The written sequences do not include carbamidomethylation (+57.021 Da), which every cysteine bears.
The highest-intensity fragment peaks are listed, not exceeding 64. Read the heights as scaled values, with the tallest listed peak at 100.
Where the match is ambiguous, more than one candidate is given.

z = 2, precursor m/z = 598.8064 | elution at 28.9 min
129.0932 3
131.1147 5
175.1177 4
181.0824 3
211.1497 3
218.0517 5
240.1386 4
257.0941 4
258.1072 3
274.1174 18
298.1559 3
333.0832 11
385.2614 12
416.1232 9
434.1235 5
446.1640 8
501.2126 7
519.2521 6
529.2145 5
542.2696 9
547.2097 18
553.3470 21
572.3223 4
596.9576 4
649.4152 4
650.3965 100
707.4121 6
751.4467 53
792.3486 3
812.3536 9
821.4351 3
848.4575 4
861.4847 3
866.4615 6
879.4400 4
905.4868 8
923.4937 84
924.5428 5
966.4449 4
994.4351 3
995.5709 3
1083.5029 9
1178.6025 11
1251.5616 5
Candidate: LCGDTPPAPIR
Chance of being right: 99%
Next best: nothing close
Molecular formula: C51H85N15O16S | Theoretical neutral mass: 1195.6019 Da | Error: -3.1 ppm | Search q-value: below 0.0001
Identified fragments: 650.3965 y6 | 923.4937 y9 | 751.4467 y7 | 553.3470 y5 | 274.1174 b2 | 547.2097 b5 | 385.2614 y3 | 333.0832 internal-CGD | 812.3536 b8 | 542.2696 y10 2+ | 1083.5029 y10 | 446.1640 b4 | 905.4868 y9-H2O | 866.4615 y8 | 529.2145 b5-H2O | 175.1177 y1 | 848.4575 y8-H2O

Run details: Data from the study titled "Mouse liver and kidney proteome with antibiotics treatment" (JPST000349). Source species: Mus musculus. The peptides result from digestion with trypsin. What were the spectra measured on? TripleTOF 5600.